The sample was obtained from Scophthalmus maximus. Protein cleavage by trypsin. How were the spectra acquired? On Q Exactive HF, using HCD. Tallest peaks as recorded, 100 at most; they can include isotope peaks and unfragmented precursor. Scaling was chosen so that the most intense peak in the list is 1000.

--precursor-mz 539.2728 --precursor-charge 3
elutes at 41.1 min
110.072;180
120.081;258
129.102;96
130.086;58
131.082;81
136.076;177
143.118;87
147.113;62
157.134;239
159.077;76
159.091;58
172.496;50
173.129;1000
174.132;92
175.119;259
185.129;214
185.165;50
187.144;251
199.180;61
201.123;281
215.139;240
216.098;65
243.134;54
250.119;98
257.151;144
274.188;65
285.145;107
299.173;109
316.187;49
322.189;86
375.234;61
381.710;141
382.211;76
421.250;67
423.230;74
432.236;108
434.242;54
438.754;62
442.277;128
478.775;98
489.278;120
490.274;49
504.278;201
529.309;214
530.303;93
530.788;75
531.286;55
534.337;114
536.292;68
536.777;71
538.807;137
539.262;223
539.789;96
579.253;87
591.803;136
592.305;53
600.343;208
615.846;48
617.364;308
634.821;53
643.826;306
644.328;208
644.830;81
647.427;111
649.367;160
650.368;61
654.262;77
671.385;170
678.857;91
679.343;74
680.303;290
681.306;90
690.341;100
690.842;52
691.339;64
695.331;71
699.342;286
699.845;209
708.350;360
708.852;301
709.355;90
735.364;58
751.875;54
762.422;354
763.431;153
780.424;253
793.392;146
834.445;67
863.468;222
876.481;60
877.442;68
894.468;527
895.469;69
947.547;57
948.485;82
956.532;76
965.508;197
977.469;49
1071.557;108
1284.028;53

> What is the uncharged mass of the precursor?
Result 1614.797 Da; calc: (m/z − 1.00728) × 3.

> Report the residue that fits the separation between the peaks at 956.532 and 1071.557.
Taking the difference yields 115.025, in agreement with asparagine (N) with deamidation, residue mass 115.027.

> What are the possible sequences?
1. SLESQN[+0.9840]GHLDLFVR [almost certain, 99%]

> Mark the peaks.
175.119 -> y1+, 274.188 -> y2+, 421.250 -> y3+, 534.337 -> y4+, 649.367 -> y5+, 956.532 -> y8+, 478.775 -> y8++, 1071.557 -> y9+, 643.826 -> y11++, 708.350 -> y12++, 201.123 -> b2+, 316.187 -> y5-H2O++, 591.803 -> y10-NH3++, 634.821 -> y11-H2O++, 699.342 -> y12-H2O++, 173.129 -> a2+, 110.072 -> immonium H, 120.081 -> immonium F, 174.132 -> a2+ isotope, 592.305 -> y10-NH3++ isotope, 644.328 -> y11++ isotope, 644.830 -> y11++ 2nd isotope, 650.368 -> y5+ isotope, 699.845 -> y12-H2O++ isotope, 708.852 -> y12++ isotope, 709.355 -> y12++ 2nd isotope

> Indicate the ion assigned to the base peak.
m/z 173.129 is identified as a2+, representing the first 2 residues (SL), charge 1+, minus CO.

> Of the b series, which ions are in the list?
b2.

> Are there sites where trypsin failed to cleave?
Zero missed sites.